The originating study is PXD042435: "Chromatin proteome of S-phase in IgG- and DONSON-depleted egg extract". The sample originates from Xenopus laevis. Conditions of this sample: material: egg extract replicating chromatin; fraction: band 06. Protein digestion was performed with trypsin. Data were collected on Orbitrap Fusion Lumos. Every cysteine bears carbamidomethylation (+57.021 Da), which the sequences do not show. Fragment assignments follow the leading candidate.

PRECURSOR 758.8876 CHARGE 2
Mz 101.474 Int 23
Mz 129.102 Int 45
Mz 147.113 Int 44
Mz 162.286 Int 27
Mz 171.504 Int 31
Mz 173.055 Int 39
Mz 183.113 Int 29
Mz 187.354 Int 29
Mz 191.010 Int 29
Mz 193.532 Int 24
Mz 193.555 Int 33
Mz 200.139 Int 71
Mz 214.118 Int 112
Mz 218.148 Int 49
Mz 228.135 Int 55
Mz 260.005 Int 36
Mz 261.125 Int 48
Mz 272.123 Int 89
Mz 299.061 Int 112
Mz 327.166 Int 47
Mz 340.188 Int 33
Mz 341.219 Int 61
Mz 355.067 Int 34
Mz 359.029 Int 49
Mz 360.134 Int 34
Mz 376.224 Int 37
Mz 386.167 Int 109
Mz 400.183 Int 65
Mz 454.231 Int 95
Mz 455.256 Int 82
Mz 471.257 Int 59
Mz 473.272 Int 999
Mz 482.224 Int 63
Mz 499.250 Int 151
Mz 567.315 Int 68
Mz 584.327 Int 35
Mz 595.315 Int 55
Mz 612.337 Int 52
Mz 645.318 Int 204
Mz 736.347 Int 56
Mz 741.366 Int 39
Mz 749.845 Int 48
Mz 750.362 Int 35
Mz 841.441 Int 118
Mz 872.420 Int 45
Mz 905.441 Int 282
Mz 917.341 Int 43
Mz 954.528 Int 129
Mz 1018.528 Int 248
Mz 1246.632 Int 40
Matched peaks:
147.113: y_1 +K
218.148: y_2 +A
376.224: y_4 +GT
473.272: y_5 +P
645.318: y_7 +GD
905.441: y_9 +M[Oxidation]L
1018.528: y_10 +L
173.055: b_2 +GD
272.123: b_3 +V
386.167: b_4 +N
499.250: b_5 +L
612.337: b_6 +L
129.102: y_1-H2O
200.139: y_2-H2O
455.256: y_5-H2O
841.441: y_9-CH4SO
954.528: y_10-CH4SO
482.224: b_5-NH3
595.315: b_6-NH3
741.366: b_7-H2O
471.257: a_5
750.362: prec-NH3++
214.118: internal-VN
228.135: internal-NL
261.125: internal-LM[Oxidation]
327.166: internal-PGTA
341.219: internal-NLL
Assignment: GDVNLLM[Oxidation]LGDPGTAK
Estimated probability: 99%
Other possibilities: none
Matched intensity: 77%; Cleavages seen: 10 of 14; Measured neutral mass: 1515.761 Da